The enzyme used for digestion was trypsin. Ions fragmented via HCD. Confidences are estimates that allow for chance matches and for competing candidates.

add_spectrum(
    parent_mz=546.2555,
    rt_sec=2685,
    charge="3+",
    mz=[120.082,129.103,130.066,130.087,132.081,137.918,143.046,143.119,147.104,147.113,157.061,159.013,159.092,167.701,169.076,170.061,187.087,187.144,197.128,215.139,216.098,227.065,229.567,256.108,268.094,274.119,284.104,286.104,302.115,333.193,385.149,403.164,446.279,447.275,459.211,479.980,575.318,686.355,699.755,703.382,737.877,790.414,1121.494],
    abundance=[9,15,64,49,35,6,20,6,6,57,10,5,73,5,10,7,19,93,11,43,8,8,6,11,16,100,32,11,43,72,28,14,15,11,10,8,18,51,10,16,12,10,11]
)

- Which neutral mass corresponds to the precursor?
  (m/z − 1.00728) × 3 = 1635.745 Da.

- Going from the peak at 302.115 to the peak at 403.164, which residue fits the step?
  The two peaks differ by 101.049; this matches threonine (T), residue mass 101.048.

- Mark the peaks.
    147.113 y1
  333.193 y2
  446.279 y3
  575.318 y4
  703.382 y5
  790.414 y6
  302.115 b2
  403.164 b3
  129.103 y1-H2O
  130.087 y1-NH3
  686.355 y5-NH3
  284.104 b2-H2O
  385.149 b3-H2O
  274.119 a2
  187.144 int. TL-CO
  197.128 int. TL-H2O
  215.139 int. TL
  216.098 int. SQ
  459.211 int. TLED
  159.092 W immonium

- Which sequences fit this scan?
  DWTLEDSSQELWK [firm]

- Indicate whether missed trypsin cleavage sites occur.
  No missed cleavages.

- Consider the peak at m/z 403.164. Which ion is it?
  m/z 403.164 is labelled b3, which refers to the first 3 residues (DWT), charge 1+.